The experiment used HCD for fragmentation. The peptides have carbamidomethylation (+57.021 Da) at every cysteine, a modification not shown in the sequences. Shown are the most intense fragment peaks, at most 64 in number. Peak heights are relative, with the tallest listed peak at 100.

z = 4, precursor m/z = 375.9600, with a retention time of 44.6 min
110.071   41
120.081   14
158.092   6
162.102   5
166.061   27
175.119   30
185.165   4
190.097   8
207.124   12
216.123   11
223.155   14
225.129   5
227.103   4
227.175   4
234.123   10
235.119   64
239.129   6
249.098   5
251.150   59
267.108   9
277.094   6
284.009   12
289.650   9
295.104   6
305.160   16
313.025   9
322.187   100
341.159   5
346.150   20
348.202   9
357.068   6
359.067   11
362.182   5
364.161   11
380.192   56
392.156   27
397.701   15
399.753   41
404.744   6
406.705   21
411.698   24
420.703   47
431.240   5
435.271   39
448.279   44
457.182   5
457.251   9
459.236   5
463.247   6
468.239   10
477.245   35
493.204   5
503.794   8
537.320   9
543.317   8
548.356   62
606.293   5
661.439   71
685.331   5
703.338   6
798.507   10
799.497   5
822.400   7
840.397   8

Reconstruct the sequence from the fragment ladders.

Given a precursor m/z of 375.9600 and a charge of 4+, the neutral mass equals 1499.811 Da.

Beginning at water plus a proton (19.018), read the y ions from the C-terminus:
y1 175.119: +156.101 = R
y2 322.187: +147.068 = F
y3 435.271: +113.084 = L/I
y4 548.356: +113.085 = L/I
y5 661.439: +113.083 = L/I
Mass difference, last y ion to MH+: 839.38 = an unresolved gap

The b series is read from the N-terminus and starts from a proton (1.007):
b2 251.150: +250.143 = possibly H + L/I
b3 380.192: +129.042 = E
b4 477.245: +97.053 = P
b5 606.293: +129.048 = E
b6 703.338: +97.045 = P
b7 840.397: +137.059 = H

Sequence with mass gaps: [250.143 Da]EPEPHLLLFR. Each L may be isoleucine.

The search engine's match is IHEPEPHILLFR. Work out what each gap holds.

250.143: IH, 250.143 by calculation
Calculated mass 1499.825 Da; observed 1499.811 Da.

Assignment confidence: probable, 90%
Assignments:
175.119 → y1
322.187 → y2
435.271 → y3
548.356 → y4
661.439 → y5
399.753 → y6^2
448.279 → y7^2
251.150 → b2
380.192 → b3
477.245 → b4
239.129 → b4^2
606.293 → b5
703.338 → b6
840.397 → b7
420.703 → b7^2
158.092 → y1-NH3
305.160 → y2-NH3
503.794 → y8-H2O^2
362.182 → b3-H2O
459.236 → b4-H2O
685.331 → b6-H2O
411.698 → b7-H2O^2
468.239 → b8-H2O^2
223.155 → a2
207.124 → internal PH-CO
227.103 → internal EP
227.175 → internal IL
235.119 → internal PH
249.098 → internal HE-H2O
267.108 → internal HE
346.150 → internal HEP-H2O
348.202 → internal PHI
364.161 → internal HEP
493.204 → internal HEPE
110.071 → immonium H
120.081 → immonium F